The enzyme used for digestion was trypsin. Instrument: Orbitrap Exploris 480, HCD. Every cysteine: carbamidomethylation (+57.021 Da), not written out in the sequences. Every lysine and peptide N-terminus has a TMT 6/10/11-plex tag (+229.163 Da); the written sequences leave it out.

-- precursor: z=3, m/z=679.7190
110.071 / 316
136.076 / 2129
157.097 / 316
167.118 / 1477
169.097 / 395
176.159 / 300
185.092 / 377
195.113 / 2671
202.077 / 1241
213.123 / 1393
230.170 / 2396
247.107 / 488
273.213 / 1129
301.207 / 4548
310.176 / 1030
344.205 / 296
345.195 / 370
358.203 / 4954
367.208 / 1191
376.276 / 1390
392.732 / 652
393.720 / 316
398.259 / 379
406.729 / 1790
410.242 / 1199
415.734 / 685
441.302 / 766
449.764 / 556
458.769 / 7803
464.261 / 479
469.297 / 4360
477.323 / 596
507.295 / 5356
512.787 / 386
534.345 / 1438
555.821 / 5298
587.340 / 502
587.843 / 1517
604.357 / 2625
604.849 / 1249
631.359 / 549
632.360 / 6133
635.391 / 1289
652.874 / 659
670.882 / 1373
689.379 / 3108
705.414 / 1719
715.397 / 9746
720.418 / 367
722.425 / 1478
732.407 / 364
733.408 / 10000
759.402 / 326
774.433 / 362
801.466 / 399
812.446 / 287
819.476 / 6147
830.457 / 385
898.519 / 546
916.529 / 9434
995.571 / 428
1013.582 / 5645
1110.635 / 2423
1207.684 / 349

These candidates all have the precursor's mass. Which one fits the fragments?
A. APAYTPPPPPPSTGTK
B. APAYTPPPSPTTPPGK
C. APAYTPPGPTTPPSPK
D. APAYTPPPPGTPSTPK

It is A, APAYTPPPPPPSTGTK.

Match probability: 99%
Ions assigned: immonium Y (136.076), int(PS-28) (157.097), int(PP-28) (167.118), int(PA) (169.097), int(PS) (185.092), int(PP) (195.113), tag ion (230.170), a1 (273.213), b1 (301.207), y1 (376.276), b2 (398.259), y6^2 (410.242), a3 (441.302), y7-18^2 (449.764), y7^2 (458.769), b3 (469.297), y2 (477.323), y8^2 (507.295), y3 (534.345), y9^2 (555.821), b4 (632.360), y4 (635.391), y11^2 (652.874), a5 (705.414), b5-18 (715.397), y5 (722.425), b5 (733.408), y6-18 (801.466), b6-18 (812.446), y6 (819.476), b6 (830.457), y7-18 (898.519), y7 (916.529), y8-18 (995.571), y8 (1013.582), y9 (1110.635), y10 (1207.684)